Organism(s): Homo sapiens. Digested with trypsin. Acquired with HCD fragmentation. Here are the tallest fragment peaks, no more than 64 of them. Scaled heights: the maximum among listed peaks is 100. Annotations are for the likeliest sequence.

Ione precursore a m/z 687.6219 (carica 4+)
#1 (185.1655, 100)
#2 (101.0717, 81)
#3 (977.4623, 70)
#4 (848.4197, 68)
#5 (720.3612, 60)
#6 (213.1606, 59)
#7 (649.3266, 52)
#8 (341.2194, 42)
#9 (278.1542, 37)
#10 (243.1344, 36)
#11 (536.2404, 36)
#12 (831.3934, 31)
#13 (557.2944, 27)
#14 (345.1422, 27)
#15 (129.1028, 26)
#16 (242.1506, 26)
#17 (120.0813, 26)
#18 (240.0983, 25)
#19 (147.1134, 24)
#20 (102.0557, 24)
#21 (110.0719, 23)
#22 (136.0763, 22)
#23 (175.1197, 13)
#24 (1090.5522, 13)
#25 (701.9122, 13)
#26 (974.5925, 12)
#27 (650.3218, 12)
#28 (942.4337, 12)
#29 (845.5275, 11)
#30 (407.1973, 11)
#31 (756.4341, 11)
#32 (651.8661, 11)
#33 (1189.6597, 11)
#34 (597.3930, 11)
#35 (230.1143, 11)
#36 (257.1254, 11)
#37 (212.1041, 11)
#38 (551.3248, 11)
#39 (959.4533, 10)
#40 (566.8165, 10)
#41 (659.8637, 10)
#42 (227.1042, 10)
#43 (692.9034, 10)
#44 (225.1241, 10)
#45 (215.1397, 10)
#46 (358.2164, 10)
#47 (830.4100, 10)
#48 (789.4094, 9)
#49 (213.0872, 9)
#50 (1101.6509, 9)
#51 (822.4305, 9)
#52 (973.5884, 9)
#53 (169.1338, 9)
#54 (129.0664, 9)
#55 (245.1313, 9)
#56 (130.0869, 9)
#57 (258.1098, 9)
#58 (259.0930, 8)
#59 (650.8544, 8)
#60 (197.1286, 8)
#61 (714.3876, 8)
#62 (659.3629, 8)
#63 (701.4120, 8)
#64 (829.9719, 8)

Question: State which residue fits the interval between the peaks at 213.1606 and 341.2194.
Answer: A residue mass of 128.0586, that of glutamine (Q), matches the observed gap of 128.0588.

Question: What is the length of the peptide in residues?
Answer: Number of residues: 24.

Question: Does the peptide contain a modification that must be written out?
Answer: Modifications to report: none.

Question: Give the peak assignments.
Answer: imm. Q = 101.0717, imm. E = 102.0557, imm. H = 110.0719, y1-H2O = 129.1028, y1-NH3 = 130.0869, y1 = 147.1134, a2 = 185.1655, int TL-H2O = 197.1286, int QT-H2O = 212.1041, int DP = 213.0872, b2 = 213.1606, int TL = 215.1397, int LE-H2O = 225.1241, int QT = 230.1143, int EQ-H2O = 240.0983, int LQ = 242.1506, int LE = 243.1344, int QQ = 257.1254, int EQ = 258.1098, int EE = 259.0930, y2 = 278.1542, b3 = 341.2194, int QTD = 345.1422, y3 = 407.1973, y4 = 536.2404, b5 = 557.2944, y5 = 649.3266, b13-NH3++ = 692.9034, b13++ = 701.4120, b13++ M+1 = 701.9122, y6 = 720.3612, b14-H2O++ = 756.4341, y7-H2O = 830.4100, y7-NH3 = 831.3934, y7 = 848.4197, y8-H2O = 959.4533, y8 = 977.4623, y9 = 1090.5522, b11 = 1189.6597

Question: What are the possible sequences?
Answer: VLQTDPATLLHLVQQLEQALEEMK (confidence 0.99)

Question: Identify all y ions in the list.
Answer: y1, y2, y3, y4, y5, y6, y7, y8 and y9.